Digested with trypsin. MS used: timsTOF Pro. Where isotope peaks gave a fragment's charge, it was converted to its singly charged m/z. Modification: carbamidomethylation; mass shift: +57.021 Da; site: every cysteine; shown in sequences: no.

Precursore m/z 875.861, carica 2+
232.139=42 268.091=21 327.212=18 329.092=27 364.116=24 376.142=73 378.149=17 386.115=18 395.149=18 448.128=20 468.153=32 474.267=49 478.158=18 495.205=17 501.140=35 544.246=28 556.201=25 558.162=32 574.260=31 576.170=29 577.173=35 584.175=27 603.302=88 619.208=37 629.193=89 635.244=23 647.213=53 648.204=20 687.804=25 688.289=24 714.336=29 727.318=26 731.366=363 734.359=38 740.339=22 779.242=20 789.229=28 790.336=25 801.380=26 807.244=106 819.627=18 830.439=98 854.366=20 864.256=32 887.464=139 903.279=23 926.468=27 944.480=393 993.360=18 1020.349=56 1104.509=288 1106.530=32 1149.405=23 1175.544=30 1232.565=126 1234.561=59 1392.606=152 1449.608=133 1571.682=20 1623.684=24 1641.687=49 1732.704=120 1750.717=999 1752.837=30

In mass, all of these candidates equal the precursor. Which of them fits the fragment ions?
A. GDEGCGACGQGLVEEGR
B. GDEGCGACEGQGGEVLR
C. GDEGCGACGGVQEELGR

(C)

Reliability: 0.99
Peak identities:
232.14  y2
474.27  y4
603.30  y5
731.37  y6
830.44  y7
887.46  y8
944.48  y9
1104.51  y10
1175.54  y11
1232.57  y12
1392.61  y13
1449.61  y14
576.17  b6
647.21  b7
807.24  b8
864.26  b9
1020.35  b11
327.21  y3-18
714.34  y6-17
926.47  y9-18
544.25  y10-17^2
687.80  y13-18^2
688.29  y13-17^2
501.14  b5-18
558.16  b6-18
629.19  b7-18
789.23  b8-18
903.28  b10-18
779.24  a8
1750.72  prec